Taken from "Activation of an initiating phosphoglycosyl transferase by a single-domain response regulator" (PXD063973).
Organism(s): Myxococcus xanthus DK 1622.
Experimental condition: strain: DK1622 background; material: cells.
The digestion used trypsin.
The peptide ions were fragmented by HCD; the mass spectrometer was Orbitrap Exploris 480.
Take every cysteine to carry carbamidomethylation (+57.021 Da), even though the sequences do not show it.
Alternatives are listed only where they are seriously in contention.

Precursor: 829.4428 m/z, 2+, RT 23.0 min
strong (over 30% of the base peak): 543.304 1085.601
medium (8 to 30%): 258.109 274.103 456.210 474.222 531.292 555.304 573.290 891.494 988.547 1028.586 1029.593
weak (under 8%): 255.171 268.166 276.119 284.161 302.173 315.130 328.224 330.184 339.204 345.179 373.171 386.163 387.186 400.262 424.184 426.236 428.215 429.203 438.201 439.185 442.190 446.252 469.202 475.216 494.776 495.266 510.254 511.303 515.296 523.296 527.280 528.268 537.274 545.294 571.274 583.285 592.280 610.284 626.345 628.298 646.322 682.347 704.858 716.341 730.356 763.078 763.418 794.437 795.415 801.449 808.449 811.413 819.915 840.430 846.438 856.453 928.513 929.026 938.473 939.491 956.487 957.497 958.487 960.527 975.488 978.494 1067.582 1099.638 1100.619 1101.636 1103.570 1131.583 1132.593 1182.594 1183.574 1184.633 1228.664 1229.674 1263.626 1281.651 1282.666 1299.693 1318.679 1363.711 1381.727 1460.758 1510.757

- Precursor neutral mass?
  1656.871 Da [(m/z − 1.00728) × 2].

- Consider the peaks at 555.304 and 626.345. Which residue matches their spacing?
  The observed gap, 71.041, agrees with the residue mass of alanine (A), 71.037.

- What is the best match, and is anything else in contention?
  1) SLTGDVPPPPAAPPDVK, 99%

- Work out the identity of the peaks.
  555.304 y5; 626.345 y6; 794.437 y8; 891.494 y9; 446.252 y9++; 988.547 y10; 494.776 y10++; 1085.601 y11; 543.304 y11++; 1299.693 y13; 302.173 b3; 474.222 b5; 573.290 b6; 1103.570 b12; 1067.582 y11-H2O; 1282.666 y13-NH3; 284.161 b3-H2O; 456.210 b5-H2O; 846.438 b9-H2O; 1182.594 b13-H2O; 545.294 a6; 274.103 internal TGD; 373.171 internal TGDV; 387.186 internal LTGD; 531.292 internal PPPPAA

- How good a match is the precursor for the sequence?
  From the calculated m/z, 829.4434, an error of -0.7 ppm follows.